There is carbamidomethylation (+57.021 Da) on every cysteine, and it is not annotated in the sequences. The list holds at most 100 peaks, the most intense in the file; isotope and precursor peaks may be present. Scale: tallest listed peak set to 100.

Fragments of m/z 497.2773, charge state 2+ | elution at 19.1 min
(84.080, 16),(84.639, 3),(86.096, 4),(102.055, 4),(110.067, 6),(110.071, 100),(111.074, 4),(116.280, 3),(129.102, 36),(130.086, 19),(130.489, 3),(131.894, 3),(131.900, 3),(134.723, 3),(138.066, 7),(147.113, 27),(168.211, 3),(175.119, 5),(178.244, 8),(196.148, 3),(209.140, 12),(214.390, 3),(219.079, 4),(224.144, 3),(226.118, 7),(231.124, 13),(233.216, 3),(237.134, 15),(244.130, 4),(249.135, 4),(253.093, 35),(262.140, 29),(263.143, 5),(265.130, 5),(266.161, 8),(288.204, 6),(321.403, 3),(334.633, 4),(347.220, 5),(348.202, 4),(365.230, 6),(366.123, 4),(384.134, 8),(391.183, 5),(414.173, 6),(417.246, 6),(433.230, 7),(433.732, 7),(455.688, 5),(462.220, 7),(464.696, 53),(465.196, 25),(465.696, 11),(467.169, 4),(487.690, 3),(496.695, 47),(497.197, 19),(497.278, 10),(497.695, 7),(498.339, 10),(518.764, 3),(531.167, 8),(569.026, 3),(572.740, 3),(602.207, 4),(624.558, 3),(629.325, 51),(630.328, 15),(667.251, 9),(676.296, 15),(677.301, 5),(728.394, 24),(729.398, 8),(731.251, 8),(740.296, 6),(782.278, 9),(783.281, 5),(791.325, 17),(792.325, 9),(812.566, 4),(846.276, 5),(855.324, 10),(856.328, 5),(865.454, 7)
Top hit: KHVPDELR (very strong, 99%)
Chemical formula: C43H72N14O13
Precursor mass error: -0.3 ppm
Bonds covered: 6 of 7
Source protein: Biosynthetic arginine decarboxylase (speA, A0A246EVF7)
Position in protein: 439-446
Protein's organism: Prevotella intermedia
Neutral mass: 992.540 Da
Termini: one end was not made by the enzyme
Residues whose order the peaks leave open: P4-D5
Fragment matches: 84.080 is imm(K-NH3), 86.096 is imm(L/I), 102.055 is imm(E), 110.071 is imm(H), 111.074 is imm(H) M+1, 175.119 is y1, 249.135 is b2-NH3, 266.161 is b2, 288.204 is y2, 347.220 is b3-H2O, 348.202 is b3-NH3, 365.230 is b3, 417.246 is y3, 433.230 is y7^2+, 433.732 is y7^2+ M+1, 497.278 is precursor^2+, 629.325 is y5, 630.328 is y5 M+1, 728.394 is y6, 729.398 is y6 M+1, 865.454 is y7

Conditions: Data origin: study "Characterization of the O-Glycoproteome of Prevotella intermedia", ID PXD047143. Sample source (organism): Prevotella intermedia ATCC 25611 = DSM 20706. Experimental condition: strain: ATCC 25611. The proteins underwent trypsin digestion. How were the spectra acquired? On Orbitrap Fusion Lumos, using HCD.